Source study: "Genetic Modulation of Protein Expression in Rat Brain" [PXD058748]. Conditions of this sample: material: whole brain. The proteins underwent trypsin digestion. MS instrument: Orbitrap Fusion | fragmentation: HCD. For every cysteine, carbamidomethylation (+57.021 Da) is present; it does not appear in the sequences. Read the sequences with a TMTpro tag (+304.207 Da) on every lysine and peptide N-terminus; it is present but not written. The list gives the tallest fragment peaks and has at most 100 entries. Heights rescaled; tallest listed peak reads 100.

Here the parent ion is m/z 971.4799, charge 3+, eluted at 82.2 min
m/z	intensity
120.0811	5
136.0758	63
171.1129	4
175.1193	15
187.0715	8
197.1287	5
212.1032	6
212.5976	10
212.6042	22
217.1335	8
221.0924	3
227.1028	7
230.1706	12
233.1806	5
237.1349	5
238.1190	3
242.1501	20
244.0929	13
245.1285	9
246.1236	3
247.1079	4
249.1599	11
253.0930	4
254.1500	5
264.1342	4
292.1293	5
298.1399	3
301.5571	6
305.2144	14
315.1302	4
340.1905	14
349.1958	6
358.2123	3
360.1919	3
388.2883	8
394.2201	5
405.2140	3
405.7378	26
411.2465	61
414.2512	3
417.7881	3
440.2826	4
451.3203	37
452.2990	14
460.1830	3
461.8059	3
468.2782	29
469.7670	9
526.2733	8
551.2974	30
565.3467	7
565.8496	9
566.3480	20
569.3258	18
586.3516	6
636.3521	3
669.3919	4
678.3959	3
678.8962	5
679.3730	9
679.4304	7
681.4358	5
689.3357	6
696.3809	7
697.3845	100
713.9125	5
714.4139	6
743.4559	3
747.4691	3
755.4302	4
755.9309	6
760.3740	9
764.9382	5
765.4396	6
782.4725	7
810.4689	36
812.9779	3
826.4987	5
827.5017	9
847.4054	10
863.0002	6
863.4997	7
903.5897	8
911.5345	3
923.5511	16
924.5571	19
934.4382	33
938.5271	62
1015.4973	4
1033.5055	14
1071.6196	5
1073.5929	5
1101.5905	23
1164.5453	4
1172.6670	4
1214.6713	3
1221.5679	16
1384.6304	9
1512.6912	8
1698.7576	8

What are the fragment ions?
{"175.12": "y1", "411.25": "y3", "526.27": "y4", "689.34": "y5", "760.37": "y6", "847.41": "y7", "934.44": "y8", "1033.51": "y9", "1164.55": "y10", "1221.57": "y11", "1384.63": "y12", "1512.69": "y14", "1698.76": "y16", "468.28": "b1", "569.33": "b2", "697.38": "b3", "810.47": "b4", "938.53": "b5", "1101.59": "b6", "1214.67": "b7", "394.22": "y3-NH3", "1015.50": "y9-H2O", "679.37": "b3-H2O", "440.28": "a1", "669.39": "a3", "782.47": "a4", "1073.59": "a6", "171.11": "internal-IG", "187.07": "internal-GE", "221.09": "internal-YG", "237.13": "internal-HV", "242.15": "internal-QL", "244.09": "internal-GEG", "253.09": "internal-DH", "264.13": "internal-QY-CO", "292.13": "internal-QY", "315.13": "internal-GEGA", "405.21": "internal-LQY", "136.08": "imm. Y", "305.21": "whole tag"}

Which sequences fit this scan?
YTQLQYIGEGAYGMVSSAYDHVR (prob. 99%)

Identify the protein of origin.
Mitogen-activated protein kinase 3 (Mapk3, P21708), residues 43 to 65.

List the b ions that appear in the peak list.
b1, b2, b3, b4, b5, b6 and b7.